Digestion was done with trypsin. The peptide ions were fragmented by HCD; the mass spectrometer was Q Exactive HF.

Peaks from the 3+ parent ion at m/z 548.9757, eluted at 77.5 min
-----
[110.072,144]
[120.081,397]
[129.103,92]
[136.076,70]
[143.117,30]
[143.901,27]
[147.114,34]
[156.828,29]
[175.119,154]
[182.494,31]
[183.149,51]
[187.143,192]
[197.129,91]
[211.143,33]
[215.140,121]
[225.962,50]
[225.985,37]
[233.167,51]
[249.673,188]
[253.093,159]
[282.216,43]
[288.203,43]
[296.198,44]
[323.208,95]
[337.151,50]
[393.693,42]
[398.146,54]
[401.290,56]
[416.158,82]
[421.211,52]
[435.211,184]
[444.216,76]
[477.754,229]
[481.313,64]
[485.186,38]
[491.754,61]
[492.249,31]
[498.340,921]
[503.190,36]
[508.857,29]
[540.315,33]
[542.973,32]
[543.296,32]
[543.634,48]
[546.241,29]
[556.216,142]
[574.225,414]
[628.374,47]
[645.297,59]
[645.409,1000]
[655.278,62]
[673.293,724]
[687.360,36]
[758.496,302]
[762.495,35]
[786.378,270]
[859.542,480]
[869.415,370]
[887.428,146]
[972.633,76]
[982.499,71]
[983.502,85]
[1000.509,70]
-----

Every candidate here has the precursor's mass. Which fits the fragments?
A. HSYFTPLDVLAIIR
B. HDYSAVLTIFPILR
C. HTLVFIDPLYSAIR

Answer: B

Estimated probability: 99%
Marked peaks: 175.119 -> y1; 288.203 -> y2; 401.290 -> y3; 498.340 -> y4; 249.673 -> y4^2+; 645.409 -> y5; 323.208 -> y5^2+; 758.496 -> y6; 859.542 -> y7; 972.633 -> y8; 253.093 -> b2; 416.158 -> b3; 503.190 -> b4; 574.225 -> b5; 673.293 -> b6; 337.151 -> b6^2+; 786.378 -> b7; 393.693 -> b7^2+; 887.428 -> b8; 444.216 -> b8^2+; 1000.509 -> b9; 481.313 -> y4-NH3; 398.146 -> b3-H2O; 556.216 -> b5-H2O; 655.278 -> b6-H2O; 869.415 -> b8-H2O; 435.211 -> b8-H2O^2+; 982.499 -> b9-H2O; 491.754 -> b9-H2O^2+; 645.297 -> a6; 542.973 -> precursor-H2O^3+; 543.296 -> precursor-NH3^3+; 183.149 -> int. PI-CO; 187.143 -> int. LT-CO; 197.129 -> int. LT-H2O; 211.143 -> int. PI; 215.140 -> int. LT; 421.211 -> int. YSAV; 110.072 -> Imm-H; 120.081 -> Imm-F; 136.076 -> Imm-Y; 543.634 -> precursor-NH3^3+ 13C; 983.502 -> b9-H2O 13C